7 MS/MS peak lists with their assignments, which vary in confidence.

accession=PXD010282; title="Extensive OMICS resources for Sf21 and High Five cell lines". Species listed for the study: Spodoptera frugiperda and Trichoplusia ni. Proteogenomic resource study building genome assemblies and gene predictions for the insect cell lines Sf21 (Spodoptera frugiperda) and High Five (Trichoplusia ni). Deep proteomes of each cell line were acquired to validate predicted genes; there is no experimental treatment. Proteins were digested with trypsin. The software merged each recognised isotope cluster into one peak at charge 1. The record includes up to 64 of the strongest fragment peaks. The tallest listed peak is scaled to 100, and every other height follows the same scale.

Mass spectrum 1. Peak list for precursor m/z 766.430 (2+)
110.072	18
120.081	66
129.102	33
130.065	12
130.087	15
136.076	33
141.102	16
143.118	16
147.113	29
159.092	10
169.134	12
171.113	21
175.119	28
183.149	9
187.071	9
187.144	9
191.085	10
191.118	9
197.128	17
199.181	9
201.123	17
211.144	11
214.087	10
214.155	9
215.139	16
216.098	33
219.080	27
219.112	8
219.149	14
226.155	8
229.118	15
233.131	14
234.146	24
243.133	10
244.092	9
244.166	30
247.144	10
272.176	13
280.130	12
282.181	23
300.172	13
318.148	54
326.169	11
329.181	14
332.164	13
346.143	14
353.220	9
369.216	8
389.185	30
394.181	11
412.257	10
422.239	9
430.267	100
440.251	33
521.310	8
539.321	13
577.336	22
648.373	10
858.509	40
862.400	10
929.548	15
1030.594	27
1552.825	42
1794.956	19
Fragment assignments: 147.11 (y1), 234.15 (y2), 430.27 (y4), 577.34 (y5), 648.37 (y6), 858.51 (y8), 929.55 (y9), 1030.59 (y10), 171.11 (b2), 318.15 (b3), 389.19 (b4), 129.10 (y1-H2O), 130.09 (y1-NH3), 412.26 (y4-H2O), 539.32 (b6-CH4SO), 143.12 (a2), 282.18 (internal-APL), 332.16 (internal-M[Oxidation]AL), 353.22 (internal-APLA), 120.08 (imm. F)
Candidates, best first:
#1 AVM[Oxidation]ALTAPLAFPVSK	very high
Calculated monoisotopic mass: 1530.8480 Da

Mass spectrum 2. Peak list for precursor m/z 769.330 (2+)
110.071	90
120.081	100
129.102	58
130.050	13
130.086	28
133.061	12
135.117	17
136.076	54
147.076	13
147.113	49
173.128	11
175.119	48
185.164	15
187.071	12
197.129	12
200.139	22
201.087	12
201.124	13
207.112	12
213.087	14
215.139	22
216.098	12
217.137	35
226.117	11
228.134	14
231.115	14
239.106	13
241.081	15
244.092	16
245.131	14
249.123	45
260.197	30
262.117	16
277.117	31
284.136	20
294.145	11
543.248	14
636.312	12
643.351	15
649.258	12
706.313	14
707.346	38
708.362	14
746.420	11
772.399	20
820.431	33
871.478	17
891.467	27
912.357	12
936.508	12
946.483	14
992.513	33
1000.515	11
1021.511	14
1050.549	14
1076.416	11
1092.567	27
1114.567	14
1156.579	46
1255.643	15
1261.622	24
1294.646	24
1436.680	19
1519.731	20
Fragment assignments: no assignments
Candidates, best first: no reliable match

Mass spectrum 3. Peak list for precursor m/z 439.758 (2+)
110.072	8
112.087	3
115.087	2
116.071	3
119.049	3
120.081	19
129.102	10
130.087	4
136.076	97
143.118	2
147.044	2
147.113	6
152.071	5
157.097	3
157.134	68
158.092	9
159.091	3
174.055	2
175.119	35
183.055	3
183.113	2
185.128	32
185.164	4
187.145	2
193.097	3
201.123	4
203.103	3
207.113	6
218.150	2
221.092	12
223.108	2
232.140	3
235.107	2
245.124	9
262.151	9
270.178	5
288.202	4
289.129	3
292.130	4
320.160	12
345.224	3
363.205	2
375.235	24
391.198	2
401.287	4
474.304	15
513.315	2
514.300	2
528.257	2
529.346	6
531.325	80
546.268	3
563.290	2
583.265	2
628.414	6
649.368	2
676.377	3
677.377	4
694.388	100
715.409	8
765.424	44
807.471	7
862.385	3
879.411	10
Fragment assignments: 175.12 (y1), 262.15 (y2), 375.24 (y3), 474.30 (y4), 531.33 (y5), 694.39 (y6), 765.42 (y7), 185.13 (b2), 158.09 (y1-NH3), 245.12 (y2-NH3), 513.32 (y5-H2O), 514.30 (y5-NH3), 676.38 (y6-H2O), 157.13 (a2), 129.10 (internal-GV-CO), 157.10 (internal-GV), 183.11 (internal-LS-H2O), 193.10 (internal-YG-CO), 201.12 (internal-LS), 207.11 (internal-AY-CO), 221.09 (internal-YG), 235.11 (internal-AY), 292.13 (internal-AYG), 320.16 (internal-YGV), 391.20 (internal-AYGV), 112.09 (imm. R-NH3), 136.08 (imm. Y)
Candidates, best first:
#1 LAYGVLSR	very high
Calculated monoisotopic mass: 877.5022 Da

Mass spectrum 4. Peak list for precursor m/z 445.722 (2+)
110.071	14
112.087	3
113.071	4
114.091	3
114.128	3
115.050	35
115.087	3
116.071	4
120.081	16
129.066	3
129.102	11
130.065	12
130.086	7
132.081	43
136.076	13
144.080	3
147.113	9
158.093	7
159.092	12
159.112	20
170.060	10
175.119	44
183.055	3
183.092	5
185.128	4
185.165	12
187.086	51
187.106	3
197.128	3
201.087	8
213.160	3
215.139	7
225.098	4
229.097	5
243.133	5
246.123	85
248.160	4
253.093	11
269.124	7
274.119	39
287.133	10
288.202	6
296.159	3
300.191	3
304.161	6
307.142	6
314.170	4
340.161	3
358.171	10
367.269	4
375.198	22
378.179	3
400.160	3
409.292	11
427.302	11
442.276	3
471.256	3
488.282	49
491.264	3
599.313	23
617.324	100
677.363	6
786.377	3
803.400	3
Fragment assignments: 175.12 (y1), 304.16 (y2), 375.20 (y3), 488.28 (y4), 617.32 (y5), 803.40 (y6), 274.12 (b2), 158.09 (y1-NH3), 287.13 (y2-NH3), 358.17 (y3-NH3), 471.26 (y4-NH3), 599.31 (y5-H2O), 786.38 (y6-NH3), 246.12 (a2), 185.13 (internal-LA), 201.09 (internal-AE), 215.14 (internal-EL-CO), 243.13 (internal-EL), 296.16 (internal-ELA-H2O), 314.17 (internal-ELA), 112.09 (imm. R-NH3), 159.09 (imm. W)
Candidates, best first:
#1 SWELAER	very high
Calculated monoisotopic mass: 889.4294 Da

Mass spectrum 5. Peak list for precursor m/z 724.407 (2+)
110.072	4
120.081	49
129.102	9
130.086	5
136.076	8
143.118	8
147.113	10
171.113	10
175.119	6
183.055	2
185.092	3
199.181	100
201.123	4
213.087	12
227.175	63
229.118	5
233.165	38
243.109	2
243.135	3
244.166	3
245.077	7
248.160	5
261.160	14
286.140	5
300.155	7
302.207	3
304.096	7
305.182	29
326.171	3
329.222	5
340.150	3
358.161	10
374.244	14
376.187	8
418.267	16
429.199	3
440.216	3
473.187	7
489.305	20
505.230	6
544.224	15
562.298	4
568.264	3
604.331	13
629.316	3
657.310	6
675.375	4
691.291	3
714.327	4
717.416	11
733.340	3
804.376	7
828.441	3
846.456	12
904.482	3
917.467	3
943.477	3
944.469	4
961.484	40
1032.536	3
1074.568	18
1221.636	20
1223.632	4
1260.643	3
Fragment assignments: no assignments
Candidates, best first: none found

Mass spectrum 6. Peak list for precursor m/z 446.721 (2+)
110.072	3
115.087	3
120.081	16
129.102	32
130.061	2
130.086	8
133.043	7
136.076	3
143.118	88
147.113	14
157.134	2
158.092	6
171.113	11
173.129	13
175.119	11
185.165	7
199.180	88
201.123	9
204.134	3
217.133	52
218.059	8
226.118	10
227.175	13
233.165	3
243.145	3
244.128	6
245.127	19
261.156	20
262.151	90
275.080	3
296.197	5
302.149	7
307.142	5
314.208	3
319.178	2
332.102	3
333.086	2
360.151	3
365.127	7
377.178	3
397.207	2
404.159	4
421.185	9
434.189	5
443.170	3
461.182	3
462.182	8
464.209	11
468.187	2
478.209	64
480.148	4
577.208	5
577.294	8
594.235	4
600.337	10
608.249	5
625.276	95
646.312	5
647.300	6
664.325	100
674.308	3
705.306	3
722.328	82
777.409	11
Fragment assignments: 147.11 (y1), 261.16 (y2), 421.19 (y3), 478.21 (y4), 625.28 (y5), 722.33 (y6), 171.11 (b2), 129.10 (y1-H2O), 130.09 (y1-NH3), 243.15 (y2-H2O), 244.13 (y2-NH3), 404.16 (y3-NH3), 461.18 (y4-NH3), 608.25 (y5-NH3), 705.31 (y6-NH3), 143.12 (a2), 217.13 (internal-PF-CO), 218.06 (internal-GC[Carbamidomethyl]), 245.13 (internal-PF), 275.08 (internal-C[Carbamidomethyl]N), 302.15 (internal-PFG), 332.10 (internal-GC[Carbamidomethyl]N), 365.13 (internal-FGC[Carbamidomethyl]), 462.18 (internal-PFGC[Carbamidomethyl]), 120.08 (imm. F), 133.04 (imm. C(cam))
Candidates, best first:
#1 GLPFGC[Carbamidomethyl]NK	very high
Calculated monoisotopic mass: 891.4273 Da

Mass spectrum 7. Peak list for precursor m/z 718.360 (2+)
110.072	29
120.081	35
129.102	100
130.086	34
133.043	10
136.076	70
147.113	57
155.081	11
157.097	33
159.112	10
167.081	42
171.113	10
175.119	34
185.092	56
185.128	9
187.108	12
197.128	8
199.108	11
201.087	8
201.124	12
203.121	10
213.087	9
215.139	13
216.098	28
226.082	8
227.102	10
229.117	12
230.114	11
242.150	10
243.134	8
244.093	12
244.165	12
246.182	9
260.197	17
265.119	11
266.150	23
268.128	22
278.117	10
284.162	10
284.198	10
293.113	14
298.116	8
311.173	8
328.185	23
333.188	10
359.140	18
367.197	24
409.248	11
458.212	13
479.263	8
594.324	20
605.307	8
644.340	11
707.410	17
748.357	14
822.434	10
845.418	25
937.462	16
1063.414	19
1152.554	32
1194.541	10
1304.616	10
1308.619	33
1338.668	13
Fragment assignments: no assignments
Candidates, best first: none found